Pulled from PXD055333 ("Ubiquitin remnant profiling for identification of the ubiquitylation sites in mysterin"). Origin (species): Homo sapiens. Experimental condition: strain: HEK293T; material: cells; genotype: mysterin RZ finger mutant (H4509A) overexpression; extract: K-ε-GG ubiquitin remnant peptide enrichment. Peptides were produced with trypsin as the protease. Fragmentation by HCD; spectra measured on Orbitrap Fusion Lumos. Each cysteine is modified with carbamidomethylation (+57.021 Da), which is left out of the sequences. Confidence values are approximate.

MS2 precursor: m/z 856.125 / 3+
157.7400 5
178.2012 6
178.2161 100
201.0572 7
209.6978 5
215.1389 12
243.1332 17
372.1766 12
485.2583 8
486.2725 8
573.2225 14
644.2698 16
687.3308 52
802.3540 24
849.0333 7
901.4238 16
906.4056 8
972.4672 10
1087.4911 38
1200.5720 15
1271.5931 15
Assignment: LEELLTK[GG]QLLALDAVDPQGEEK
Conf.: 90%
Runners-up: n/a
Chemical formula: C112H188N28O40
Monoisotopic mass: 2565.3538 Da
Matched intensity: 55%
Bonds covered: 10 of 21
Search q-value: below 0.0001
Protein: BAG family molecular chaperone regulator 5 (BAG5, Q9UL15)
Residues: 398-419
Organism: Homo sapiens
Stretches of unproven order: L1-E2, L5-L10, P17-K22
Identified fragments:
ion	m/z
a2	215.1389
b2	243.1332
b3	372.1766
b4	485.2583
y6	687.3308
y7	802.3540
y8	901.4238
y9	972.4672
y10	1087.4911
y11	1200.5720
y12	1271.5931